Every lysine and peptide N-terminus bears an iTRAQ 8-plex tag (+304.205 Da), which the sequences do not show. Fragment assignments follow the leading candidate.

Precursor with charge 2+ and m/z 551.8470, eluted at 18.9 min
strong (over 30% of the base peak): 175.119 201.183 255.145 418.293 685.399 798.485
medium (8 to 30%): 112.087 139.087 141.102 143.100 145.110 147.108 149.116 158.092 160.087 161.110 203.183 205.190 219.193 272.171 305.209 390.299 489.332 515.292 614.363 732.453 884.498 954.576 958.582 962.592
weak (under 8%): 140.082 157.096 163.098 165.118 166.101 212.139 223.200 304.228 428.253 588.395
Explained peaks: 112.087 imm. R-NH3, 157.096 GV internal, 158.092 y1-NH3, 175.119 y1, 255.145 y2-NH3, 272.171 y2, 305.209 tag ion, 390.299 a1, 418.293 b1, 489.332 b2, 515.292 y5, 588.395 b3, 614.363 y6, 685.399 y7, 732.453 b5
Candidate peptides:
  LAVSGVPR, 99%
Formula: C42[13C]7H87N14[15N]O13
Calculated monoisotopic mass: 1101.6813 Da
Intensity explained: 44%
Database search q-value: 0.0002
Source protein: Transketolase (A0A3Q1FBG6)
Species: Acanthochromis polyacanthus
Residues whose order the peaks leave open: S4-G5

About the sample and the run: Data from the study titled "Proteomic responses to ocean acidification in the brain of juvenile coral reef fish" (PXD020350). Taxonomy: Acanthochromis polyacanthus. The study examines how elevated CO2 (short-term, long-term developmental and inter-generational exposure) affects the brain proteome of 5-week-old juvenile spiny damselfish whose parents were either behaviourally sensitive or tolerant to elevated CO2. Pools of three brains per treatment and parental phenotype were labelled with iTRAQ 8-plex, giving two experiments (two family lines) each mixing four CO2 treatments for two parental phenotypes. Sample conditions: material: whole brain; time: juvenile, 5 weeks old; extract: protein, tryptic peptides, SCX fractionated; mixed channels: control and elevated CO2 (short-term, long-term, inter-generational) for sensitive and tolerant parental phenotypes. Enzyme used for proteolysis: trypsin. Acquisition instrument: Q Exactive HF.